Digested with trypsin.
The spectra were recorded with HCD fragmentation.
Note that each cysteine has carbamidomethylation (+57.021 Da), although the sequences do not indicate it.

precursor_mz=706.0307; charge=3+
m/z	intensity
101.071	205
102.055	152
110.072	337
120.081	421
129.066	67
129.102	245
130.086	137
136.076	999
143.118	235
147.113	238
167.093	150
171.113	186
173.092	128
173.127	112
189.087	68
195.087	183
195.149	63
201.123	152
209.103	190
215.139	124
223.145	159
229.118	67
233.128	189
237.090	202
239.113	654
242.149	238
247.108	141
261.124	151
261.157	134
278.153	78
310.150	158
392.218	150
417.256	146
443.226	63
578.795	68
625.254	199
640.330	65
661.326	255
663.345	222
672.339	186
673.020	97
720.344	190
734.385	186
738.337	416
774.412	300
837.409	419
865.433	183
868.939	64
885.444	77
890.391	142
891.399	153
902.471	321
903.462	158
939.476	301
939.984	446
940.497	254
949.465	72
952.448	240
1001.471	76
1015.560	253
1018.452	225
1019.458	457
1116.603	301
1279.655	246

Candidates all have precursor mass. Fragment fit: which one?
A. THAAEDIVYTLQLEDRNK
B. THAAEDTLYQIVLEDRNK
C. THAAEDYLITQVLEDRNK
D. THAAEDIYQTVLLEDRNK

THAAEDIVYTLQLEDRNK (A). Matched b and y ions by option: 16 for A, 9 for B, 9 for C and 10 for D.

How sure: 0.99
Assigned peaks:
101.071: immonium Q
102.055: immonium E
110.072: immonium H
129.102: y1-H2O
130.086: y1-NH3
136.076: immonium Y
147.113: y1
201.123: internal DI-CO
209.103: internal HA
215.139: internal TL
229.118: internal DI
239.113: b2
242.149: internal LQ
261.157: y2
310.150: b3
417.256: y3
443.226: y7-NH3++
625.254: b6
640.330: y10++
661.326: y5
672.339: y17+++
720.344: b7-H2O
738.337: b7
774.412: y6
837.409: b8
885.444: y7-NH3
902.471: y7
939.476: y16++
939.984: y16++ 13C
1015.560: y8
1116.603: y9
1279.655: y10